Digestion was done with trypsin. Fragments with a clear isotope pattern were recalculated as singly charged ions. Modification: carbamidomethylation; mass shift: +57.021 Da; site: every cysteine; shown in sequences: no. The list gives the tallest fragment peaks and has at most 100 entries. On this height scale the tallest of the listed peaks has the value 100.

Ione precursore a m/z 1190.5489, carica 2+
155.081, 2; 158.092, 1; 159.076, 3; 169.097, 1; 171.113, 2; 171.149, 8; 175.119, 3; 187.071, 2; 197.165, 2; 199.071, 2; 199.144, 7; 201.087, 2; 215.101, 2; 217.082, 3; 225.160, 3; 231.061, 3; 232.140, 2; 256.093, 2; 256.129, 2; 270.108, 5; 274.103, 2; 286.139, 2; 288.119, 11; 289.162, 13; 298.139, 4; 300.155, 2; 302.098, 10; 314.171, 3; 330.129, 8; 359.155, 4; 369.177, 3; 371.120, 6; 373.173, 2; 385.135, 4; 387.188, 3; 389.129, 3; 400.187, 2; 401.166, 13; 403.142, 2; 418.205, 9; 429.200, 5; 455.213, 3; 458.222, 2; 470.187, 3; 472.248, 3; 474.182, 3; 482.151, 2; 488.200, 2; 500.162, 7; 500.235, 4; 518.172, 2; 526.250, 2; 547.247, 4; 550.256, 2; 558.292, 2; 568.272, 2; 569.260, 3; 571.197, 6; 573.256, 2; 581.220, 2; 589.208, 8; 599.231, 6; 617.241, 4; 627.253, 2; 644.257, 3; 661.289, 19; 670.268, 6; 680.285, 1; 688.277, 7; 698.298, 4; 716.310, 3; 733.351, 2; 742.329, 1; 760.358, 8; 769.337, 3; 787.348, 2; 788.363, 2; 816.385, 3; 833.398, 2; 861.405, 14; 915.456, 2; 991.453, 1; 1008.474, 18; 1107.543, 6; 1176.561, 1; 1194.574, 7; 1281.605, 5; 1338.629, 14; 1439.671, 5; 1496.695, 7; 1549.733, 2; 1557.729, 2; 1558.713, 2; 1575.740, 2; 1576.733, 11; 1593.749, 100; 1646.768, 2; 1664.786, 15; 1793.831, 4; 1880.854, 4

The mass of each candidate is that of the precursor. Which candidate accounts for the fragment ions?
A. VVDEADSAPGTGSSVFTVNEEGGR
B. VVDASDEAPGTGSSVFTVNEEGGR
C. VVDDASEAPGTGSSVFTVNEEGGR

Candidate C. The number of matched b and y ions is 21 for A, 23 for B and 25 for C.

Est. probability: 99%
Interpreted peaks: 175.119 is y(1); 232.140 is y(2); 289.162 is y(3); 418.205 is y(4); 547.247 is y(5); 661.289 is y(6); 760.358 is y(7); 861.405 is y(8); 1008.474 is y(9); 1107.543 is y(10); 1194.574 is y(11); 1281.605 is y(12); 1338.629 is y(13); 1439.671 is y(14); 1496.695 is y(15); 1593.749 is y(16); 1664.786 is y(17); 1793.831 is y(18); 1880.854 is y(19); 199.144 is b(2); 314.171 is b(3); 429.200 is b(4); 500.235 is b(5); 716.310 is b(7); 787.348 is b(8); 158.092 is y(1)-17; 644.257 is y(6)-17; 991.453 is y(9)-17; 1176.561 is y(11)-18; 1575.740 is y(16)-18; 1576.733 is y(16)-17; 1646.768 is y(17)-18; 569.260 is b(6)-18; 698.298 is b(7)-18; 769.337 is b(8)-18; 171.149 is a(2); 155.081 is internal PG; 159.076 is internal AS; 169.097 is internal AP; 187.071 is internal DA; 199.071 is internal SE-18; 201.087 is internal EA; 215.101 is internal VD; 217.082 is internal SE; 231.061 is internal DD; 256.093 is internal DAS-18; 256.129 is internal PGT; 270.108 is internal ASE-18; 274.103 is internal DAS; 288.119 is internal ASE; 298.139 is internal EAP; 302.098 is internal DDA; 330.129 is internal VDD; 359.155 is internal ASEA; 389.129 is internal DDAS; 401.166 is internal VDDA; 403.142 is internal DASE